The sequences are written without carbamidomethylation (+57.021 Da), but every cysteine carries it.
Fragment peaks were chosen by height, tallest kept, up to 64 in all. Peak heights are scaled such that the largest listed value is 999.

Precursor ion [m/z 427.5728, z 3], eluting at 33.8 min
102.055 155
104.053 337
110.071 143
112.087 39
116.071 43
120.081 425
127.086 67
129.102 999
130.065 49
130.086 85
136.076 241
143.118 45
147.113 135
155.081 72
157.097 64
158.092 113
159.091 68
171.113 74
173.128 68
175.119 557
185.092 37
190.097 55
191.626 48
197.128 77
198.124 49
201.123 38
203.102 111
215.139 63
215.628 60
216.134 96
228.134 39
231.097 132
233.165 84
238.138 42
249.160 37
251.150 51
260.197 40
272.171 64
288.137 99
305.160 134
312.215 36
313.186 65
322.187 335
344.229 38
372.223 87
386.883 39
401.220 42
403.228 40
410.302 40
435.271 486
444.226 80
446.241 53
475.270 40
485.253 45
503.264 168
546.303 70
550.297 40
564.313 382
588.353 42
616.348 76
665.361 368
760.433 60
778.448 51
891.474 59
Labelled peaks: 175.119 (y1 +R), 322.187 (y2 +F), 435.271 (y3 +L), 564.313 (y4 +E), 665.361 (y5 +T), 778.448 (y6 +L), 216.134 (b2 +SK), 372.223 (b4 +GV), 503.264 (b5 +M), 616.348 (b6 +L), 158.092 (y1-NH3), 305.160 (y2-NH3), 546.303 (y4-H2O), 760.433 (y6-H2O), 891.474 (y7-H2O), 446.241 (y7-H2O^2), 198.124 (b2-H2O), 485.253 (b5-H2O), 344.229 (a4), 475.270 (a5), 588.353 (a6), 129.102 (int GV-CO), 157.097 (int GV), 197.128 (int LT-H2O), 203.102 (int TE-CO), 215.139 (int LT), 231.097 (int TE), 288.137 (int GVM), 401.220 (int GVML), 102.055 (imm E), 104.053 (imm M), 112.087 (imm R-NH3), 120.081 (imm F)
Peptide call: SKGVMLTELFR
Reliability: fairly confident
PTMs: none
Calculated mass: 1279.6958 Da
Explained intensity: 74%
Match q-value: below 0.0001
Protein: Transcription termination/antitermination protein NusA (nusA, B6ENE1)
Residues: 200-210
Observed mass: 1279.697 Da
Residues whose order the peaks leave open: S1-K2, G3-V4

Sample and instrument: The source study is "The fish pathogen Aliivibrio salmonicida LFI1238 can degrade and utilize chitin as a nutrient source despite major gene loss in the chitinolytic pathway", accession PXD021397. Taxon: Aliivibrio salmonicida LFI1238. Sample conditions: strain: LFI1238; medium: minimal medium with 1% beta-chitin as sole carbon source; time: mid-exponential phase. The protein sample was treated with trypsin for digestion. Measured on Q Exactive (HCD).